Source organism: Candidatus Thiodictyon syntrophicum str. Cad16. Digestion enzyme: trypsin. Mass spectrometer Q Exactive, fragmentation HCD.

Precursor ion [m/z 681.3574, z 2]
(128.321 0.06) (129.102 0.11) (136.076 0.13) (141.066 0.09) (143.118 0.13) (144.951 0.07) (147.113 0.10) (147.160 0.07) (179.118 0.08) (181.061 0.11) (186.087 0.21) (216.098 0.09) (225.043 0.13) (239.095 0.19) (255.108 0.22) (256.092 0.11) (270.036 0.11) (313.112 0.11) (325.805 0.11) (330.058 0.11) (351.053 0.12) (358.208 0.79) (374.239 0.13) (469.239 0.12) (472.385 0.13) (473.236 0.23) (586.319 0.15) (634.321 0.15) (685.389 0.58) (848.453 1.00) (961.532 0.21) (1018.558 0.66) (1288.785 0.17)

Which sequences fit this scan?
1. ANSAGIYVLDGPGK - 99%

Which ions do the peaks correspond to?
y1 at 147.113 | y4 at 358.208 | y5 at 473.236 | y6 at 586.319 | y7 at 685.389 | y8 at 848.453 | y9 at 961.532 | y10 at 1018.558 | b2 at 186.087 | y1-18 at 129.102 | b3-18 at 255.108 | b3-17 at 256.092 | SAG internal at 216.098 | Y immonium at 136.076

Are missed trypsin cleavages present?
None.

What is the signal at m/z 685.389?
The peak at m/z 685.389 is y7: the last 7 residues (VLDGPGK), charge 1+.